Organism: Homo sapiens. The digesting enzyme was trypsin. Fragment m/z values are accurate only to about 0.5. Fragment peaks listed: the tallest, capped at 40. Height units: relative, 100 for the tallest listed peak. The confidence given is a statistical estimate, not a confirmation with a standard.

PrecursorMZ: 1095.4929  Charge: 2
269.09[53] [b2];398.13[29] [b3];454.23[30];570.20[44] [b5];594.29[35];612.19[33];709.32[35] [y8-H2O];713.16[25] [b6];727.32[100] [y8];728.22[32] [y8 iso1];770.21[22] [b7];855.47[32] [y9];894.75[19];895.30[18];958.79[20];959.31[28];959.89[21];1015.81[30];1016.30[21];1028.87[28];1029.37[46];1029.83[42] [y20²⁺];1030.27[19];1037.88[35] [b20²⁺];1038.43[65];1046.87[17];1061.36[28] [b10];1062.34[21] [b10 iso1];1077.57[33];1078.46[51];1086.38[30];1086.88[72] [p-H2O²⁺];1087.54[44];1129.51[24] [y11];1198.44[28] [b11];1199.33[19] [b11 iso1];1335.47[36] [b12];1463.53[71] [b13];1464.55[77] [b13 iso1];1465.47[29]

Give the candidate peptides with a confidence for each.
MHEGDE[+14.0157]GPGHHHKPGLGEGTP (0.85)

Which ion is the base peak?
Ion y8 is the peak at m/z 727.32: the last 8 residues (PGLGEGTP), charge 1+.